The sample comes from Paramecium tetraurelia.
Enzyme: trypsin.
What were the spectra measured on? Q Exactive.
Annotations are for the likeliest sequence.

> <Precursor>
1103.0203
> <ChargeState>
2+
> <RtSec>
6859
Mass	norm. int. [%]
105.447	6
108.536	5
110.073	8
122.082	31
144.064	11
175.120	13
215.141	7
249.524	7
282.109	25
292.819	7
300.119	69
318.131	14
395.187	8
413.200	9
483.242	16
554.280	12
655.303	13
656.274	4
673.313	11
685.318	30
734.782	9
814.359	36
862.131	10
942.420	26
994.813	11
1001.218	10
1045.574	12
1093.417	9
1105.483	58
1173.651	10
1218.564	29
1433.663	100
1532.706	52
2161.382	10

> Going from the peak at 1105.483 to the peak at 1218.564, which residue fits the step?
Measured gap 113.081 versus residue mass 113.084: a match to leucine or isoleucine (L/I).

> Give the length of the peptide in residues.
The peptide is 20 residues long.

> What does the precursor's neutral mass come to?
A neutral mass of 2204.026 Da follows from (m/z − 1.00728) × 2.

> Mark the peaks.
immonium H: 110.07
y1: 175.12
internal TL: 215.14
b3-H2O: 300.12
b3: 318.13
b4-H2O: 413.20
y4: 483.24
y5: 554.28
b7-H2O: 655.30
b7: 673.31
y6: 685.32
y7: 814.36
y8: 942.42
y9: 1105.48
y10: 1218.56
y12: 1433.66
y13: 1532.71

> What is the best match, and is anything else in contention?
DTTLNGAVSQLYQEMAGNHR, confident, 99%

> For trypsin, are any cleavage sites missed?
No site was missed.